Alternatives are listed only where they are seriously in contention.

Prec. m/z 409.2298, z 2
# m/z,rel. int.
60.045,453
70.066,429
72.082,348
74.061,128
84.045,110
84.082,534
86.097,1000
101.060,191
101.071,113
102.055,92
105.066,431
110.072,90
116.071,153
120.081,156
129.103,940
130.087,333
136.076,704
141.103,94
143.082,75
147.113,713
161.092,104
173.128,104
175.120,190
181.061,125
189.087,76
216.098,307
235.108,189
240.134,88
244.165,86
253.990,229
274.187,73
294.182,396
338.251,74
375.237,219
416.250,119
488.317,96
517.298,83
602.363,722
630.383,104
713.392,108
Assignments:
175.120  y1
274.187  y2
375.237  y3
488.317  y4
602.363  y5
216.098  b2
713.392  y6-NH3
60.045  a1
72.082  imm V
74.061  imm T
84.045  imm Q-NH3
86.097  imm L/I
101.071  imm Q
Proposed sequence: SQNITVR
Probability: 0.99
Mods: none | Monoisotopic mass: 816.4454 Da | Mass error: -0.4 ppm | Intensity explained: 37% | Cleavages seen: 5 of 6 | Protein: Polygalacturonase (SAMN05444388_1072, A0A1M5QFG2) | Taxon: Flavobacterium johnsoniae | Precursor neutral mass: 816.445 Da

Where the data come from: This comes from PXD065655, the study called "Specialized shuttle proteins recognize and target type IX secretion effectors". Organism(s): Flavobacterium johnsoniae. Sample conditions: strain: CJ1827 (streptomycin-resistant derivative of ATCC 17061); material: cell lysate; medium: Casitone Yeast Extract (CYE); extract: anti-GFP co-immunoprecipitation after DSSO cross-linking. For digestion, trypsin was used. Instrument = Q Exactive Plus. Where isotope peaks gave a fragment's charge, it was converted to its singly charged m/z.